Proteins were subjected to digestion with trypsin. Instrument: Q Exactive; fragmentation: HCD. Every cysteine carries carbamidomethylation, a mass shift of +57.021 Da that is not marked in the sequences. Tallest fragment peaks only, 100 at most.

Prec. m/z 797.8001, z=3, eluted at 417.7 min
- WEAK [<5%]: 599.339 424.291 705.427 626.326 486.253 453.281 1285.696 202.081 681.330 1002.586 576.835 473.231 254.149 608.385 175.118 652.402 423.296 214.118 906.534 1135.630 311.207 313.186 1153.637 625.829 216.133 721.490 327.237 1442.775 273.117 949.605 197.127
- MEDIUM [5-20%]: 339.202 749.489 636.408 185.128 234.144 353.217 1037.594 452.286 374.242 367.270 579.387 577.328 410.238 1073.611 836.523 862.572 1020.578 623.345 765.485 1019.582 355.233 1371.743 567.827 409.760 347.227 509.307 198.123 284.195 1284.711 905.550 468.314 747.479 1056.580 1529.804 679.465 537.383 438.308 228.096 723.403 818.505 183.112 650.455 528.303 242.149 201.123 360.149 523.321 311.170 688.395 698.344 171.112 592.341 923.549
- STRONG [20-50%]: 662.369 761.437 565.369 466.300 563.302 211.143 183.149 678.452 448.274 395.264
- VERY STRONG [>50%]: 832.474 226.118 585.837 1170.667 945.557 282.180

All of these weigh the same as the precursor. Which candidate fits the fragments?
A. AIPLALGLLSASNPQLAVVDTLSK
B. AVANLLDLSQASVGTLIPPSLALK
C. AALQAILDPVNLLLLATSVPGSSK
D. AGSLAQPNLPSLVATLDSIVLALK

AIPLALGLLSASNPQLAVVDTLSK, option A. Looking at matched b and y ions, we get 24 for A, 2 for B, 1 for C and 0 for D.

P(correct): 99%
Ion assignments: 171.11 [int. LG] | 183.11 [int. LS-H2O] | 183.15 [int. IP-CO] | 185.13 [b_2] | 198.12 [int. PQ-CO] | 201.12 [int. LS] | 202.08 [int. SN] | 211.14 [int. IP] | 216.13 [y_2-H2O] | 226.12 [int. PQ] | 234.14 [y_2] | 242.15 [int. QL] | 273.12 [int. ASN] | 282.18 [b_3] | 284.20 [int. LGL] | 313.19 [int. QLA] | 339.20 [int. PQL] | 347.23 [y_3] | 355.23 [int. LALG] | 360.15 [int. SASN] | 367.27 [a_4] | 395.26 [b_4] | 410.24 [int. PQLA] | 438.31 [a_5] | 448.27 [y_4] | 452.29 [int. PLALG] | 466.30 [b_5] | 509.31 [int. PQLAV] | 528.30 [y_10-H2O++] | 563.30 [y_5] | 565.37 [int. PLALGL] | 576.84 [y_11-H2O++] | 577.33 [y_11-NH3++] | 579.39 [b_6] | 585.84 [y_11++] | 636.41 [b_7] | 662.37 [y_6] | 721.49 [a_8] | 749.49 [b_8] | 761.44 [y_7] | 832.47 [y_8] | 862.57 [b_9] | 945.56 [y_9] | 949.61 [b_10] | 1056.58 [y_10-NH3] | 1073.61 [y_10] | 1153.64 [y_11-NH3] | 1170.67 [y_11] | 1284.71 [y_12] | 1371.74 [y_13] | 1442.78 [y_14] | 1529.80 [y_15]